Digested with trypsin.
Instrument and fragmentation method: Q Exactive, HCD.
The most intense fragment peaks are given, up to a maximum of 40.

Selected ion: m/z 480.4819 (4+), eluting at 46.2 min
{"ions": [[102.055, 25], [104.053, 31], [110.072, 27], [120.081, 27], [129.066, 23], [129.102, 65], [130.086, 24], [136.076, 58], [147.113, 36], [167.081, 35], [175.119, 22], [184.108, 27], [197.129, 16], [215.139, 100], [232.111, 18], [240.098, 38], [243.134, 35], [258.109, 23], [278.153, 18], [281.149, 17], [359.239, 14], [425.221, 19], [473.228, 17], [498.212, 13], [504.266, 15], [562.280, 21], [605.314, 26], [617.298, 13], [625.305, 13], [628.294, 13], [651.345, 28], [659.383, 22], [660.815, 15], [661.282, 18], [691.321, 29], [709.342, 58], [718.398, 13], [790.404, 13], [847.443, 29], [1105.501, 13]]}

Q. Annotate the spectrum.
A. 147.113: y1 +K, 278.153: y2 +M, 425.221: y3 +F, 562.280: y4 +H, 691.321: y5 +E, 1105.501: y9, 617.298: y10(2+) +K, 660.815: y11(2+) +S, 709.342: y12(2+) +P, 473.228: y12(3+), 243.134: b2 +LE, 129.102: y1-H2O, 130.086: y1-NH3, 215.139: a2, 240.098: EQ-H2O internal, 258.109: EQ internal, 628.294: PSKEDA internal, 102.055: imm(E), 104.053: imm(M), 110.072: imm(H), 120.081: imm(F)

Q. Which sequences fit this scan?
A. LEQMPSKEDAVEHFMK (prob. 0.99)

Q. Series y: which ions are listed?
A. y1, y2, y3, y4, y5, y9, y10, y11 and y12.

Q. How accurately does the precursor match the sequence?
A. theoretical_mz=480.4814; error=+1.1 ppm.